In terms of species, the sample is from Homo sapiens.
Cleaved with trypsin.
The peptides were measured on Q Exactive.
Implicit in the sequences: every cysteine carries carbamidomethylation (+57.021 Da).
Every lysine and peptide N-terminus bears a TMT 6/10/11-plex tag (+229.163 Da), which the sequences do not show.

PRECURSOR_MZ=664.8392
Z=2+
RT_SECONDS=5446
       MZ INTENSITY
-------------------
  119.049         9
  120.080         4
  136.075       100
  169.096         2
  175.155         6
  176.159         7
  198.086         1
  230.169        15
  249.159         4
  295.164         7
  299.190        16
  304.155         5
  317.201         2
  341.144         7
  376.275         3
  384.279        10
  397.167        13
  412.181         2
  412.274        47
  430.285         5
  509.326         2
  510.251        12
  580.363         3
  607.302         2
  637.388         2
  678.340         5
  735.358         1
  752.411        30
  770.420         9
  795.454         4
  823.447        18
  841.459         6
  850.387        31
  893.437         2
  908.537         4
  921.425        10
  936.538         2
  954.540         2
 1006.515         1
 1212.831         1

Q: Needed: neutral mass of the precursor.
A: 1327.664 Da, found by subtracting 1.00728 from the m/z and multiplying the difference by 2.

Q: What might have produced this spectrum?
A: S[+79.9663]LPAGDALYL (confidence 99%)

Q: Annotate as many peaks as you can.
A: immonium Y = 136.075 | PA internal = 169.096 | intact tag = 230.169 | y(2) = 295.164 | PAGD internal = 341.144 | b(1) = 397.167 | PAGDA internal = 412.181 | b(2)-H3PO4 = 412.274 | b(3)-H3PO4 = 509.326 | b(2) = 510.251 | b(4)-H3PO4 = 580.363 | b(3) = 607.302 | b(5)-H3PO4 = 637.388 | b(4) = 678.340 | b(5) = 735.358 | b(6)-H3PO4 = 752.411 | b(7)-H3PO4 = 823.447 | b(6) = 850.387 | b(7) = 921.425 | b(8)-H3PO4 = 936.538

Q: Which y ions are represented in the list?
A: y2.

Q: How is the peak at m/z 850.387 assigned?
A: m/z 850.387, ion b(6), the first 6 residues (SLPAGD), charge 1+.

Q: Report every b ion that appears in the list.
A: b1, b2, b3, b4, b5, b6 and b7.

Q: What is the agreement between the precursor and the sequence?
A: Theoretical m/z = 664.8387, thus error = +0.8 ppm.